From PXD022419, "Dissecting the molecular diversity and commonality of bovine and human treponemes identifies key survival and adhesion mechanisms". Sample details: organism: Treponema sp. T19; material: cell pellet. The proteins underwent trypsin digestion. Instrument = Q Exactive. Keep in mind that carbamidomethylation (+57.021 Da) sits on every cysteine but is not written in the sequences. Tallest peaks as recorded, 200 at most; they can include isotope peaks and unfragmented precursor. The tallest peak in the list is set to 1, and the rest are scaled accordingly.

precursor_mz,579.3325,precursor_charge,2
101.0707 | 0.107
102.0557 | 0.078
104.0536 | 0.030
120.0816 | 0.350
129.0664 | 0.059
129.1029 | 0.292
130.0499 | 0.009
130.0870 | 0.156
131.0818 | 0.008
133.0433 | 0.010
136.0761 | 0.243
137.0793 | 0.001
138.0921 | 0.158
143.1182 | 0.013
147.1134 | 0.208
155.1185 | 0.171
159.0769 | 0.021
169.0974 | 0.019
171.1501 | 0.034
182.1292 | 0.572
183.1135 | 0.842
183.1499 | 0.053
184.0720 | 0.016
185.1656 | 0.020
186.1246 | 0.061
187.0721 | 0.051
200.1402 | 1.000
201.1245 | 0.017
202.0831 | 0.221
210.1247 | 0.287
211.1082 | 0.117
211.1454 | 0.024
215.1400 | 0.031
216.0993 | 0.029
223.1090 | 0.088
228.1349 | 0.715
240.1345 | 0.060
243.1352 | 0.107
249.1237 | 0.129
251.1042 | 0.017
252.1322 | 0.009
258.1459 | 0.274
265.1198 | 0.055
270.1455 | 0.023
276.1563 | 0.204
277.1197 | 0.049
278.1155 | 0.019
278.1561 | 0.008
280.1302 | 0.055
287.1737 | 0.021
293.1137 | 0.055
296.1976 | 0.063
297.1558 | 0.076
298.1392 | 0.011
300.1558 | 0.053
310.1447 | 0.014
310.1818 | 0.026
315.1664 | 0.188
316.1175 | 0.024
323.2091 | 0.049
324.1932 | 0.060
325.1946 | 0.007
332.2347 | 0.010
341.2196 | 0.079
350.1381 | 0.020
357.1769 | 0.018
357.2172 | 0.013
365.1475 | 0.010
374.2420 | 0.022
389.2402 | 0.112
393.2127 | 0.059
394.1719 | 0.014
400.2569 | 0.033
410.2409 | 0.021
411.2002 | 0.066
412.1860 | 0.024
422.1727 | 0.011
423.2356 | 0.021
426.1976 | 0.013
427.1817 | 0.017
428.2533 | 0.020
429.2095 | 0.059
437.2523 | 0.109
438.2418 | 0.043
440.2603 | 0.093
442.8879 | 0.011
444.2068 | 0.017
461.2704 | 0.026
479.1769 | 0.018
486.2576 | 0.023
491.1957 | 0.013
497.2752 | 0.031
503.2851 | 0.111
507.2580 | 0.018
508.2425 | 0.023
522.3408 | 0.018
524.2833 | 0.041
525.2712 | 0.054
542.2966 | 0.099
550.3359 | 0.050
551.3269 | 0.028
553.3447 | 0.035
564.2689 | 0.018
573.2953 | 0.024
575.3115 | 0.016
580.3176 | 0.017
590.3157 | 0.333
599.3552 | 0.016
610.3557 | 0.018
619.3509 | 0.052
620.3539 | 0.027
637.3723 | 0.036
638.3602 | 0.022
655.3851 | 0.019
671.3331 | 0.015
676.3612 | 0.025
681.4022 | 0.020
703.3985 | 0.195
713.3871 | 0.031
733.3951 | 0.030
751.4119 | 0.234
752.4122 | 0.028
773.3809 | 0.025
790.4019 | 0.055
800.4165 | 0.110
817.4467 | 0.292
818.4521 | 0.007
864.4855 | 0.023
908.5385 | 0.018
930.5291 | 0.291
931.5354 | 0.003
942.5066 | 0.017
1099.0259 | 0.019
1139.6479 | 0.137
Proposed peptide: QVINLSNIEK
Reliability: 99%
Chemical formula: C50H88N14O17
Intensity explained: 64%
Bonds covered: 8 of 9
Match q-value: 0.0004
Source protein: Uridylate kinase (HMPREF9195_01489, A0AA87NPX6)
Precursor neutral mass: 1156.650 Da
Fragment ions:
- 101.07: a1
- 102.06: E immonium
- 129.10: y1-18
- 130.09: y1-17
- 147.11: y1
- 183.11: internal-LS-18
- 184.07: internal-SN-18
- 200.14: a2
- 201.12: internal-LS
- 202.08: internal-SN
- 210.12: b2-18
- 211.11: b2-17
- 215.14: internal-IE-28
- 228.13: b2
- 243.14: internal-IE
- 258.15: y2-18
- 276.16: y2
- 297.16: internal-NLS-18
- 315.17: internal-NLS
- 323.21: b3-18
- 324.19: b3-17
- 325.19: b3-17 M+1
- 341.22: b3
- 357.18: internal-NIE
- 389.24: y3
- 428.25: internal-INLS
- 429.21: internal-NLSN
- 437.25: b4-18
- 438.24: b4-17
- 486.26: y4-17
- 503.29: y4
- 550.34: b5-18
- 551.33: b5-17
- 573.30: y5-17
- 590.32: y5
- 637.37: b6-18
- 638.36: b6-17
- 655.39: b6
- 703.40: y6
- 751.41: b7-18
- 752.41: b7-18 M+1
- 800.42: y7-17
- 817.45: y7
- 818.45: y7 M+1
- 930.53: y8
- 931.54: y8 M+1